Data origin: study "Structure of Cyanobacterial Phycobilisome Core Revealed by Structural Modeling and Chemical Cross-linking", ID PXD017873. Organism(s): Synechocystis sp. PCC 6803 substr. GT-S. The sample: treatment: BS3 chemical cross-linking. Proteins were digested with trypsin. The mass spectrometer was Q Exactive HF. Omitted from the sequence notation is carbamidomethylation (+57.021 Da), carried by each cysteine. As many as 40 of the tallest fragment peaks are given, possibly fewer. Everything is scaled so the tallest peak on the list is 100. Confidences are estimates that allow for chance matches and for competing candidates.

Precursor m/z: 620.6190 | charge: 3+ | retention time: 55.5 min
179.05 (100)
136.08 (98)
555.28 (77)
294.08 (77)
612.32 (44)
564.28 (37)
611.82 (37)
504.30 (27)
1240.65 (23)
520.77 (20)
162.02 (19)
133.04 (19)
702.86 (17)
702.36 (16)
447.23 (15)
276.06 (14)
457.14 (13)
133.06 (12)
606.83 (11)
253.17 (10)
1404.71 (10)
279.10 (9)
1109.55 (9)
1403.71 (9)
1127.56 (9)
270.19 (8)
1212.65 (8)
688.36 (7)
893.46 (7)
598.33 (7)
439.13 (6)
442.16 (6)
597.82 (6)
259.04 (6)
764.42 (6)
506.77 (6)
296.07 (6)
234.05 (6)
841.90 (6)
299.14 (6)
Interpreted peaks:
  179.05 y1
  136.08 immonium Y
  555.28 b9-H2O²⁺
  294.08 y2
  612.32 b10-H2O²⁺ M+1
  564.28 b9²⁺
  611.82 b10-H2O²⁺
  504.30 b4
  1240.65 b10
  520.77 b8²⁺
  133.04 immonium C(cam)
  702.86 b11²⁺ M+1
  702.36 b11²⁺
  447.23 b7²⁺
  276.06 y2-H2O
  457.14 y3
  253.17 b2-NH3
  1404.71 b11 M+1
  279.10 int. YD
  1109.55 b9-H2O
  1403.71 b11
  1127.56 b9
  270.19 b2
  1212.65 a10
  893.46 b7
  439.13 y3-H2O
  442.16 int. YYD
  764.42 b6
First choice: LRPHPYEFSLYYDC [99%]
Modified residues: only the fixed ones
Elemental formula: C87H118N20O24S
Theoretical neutral mass: 1858.8349 Da
Precursor error: +0.2 ppm
Bond coverage: 10 of 13
Precursor neutral mass: 1858.835 Da
Order not fixed by the main ion series: L1-R2, P3-H4, P5-Y6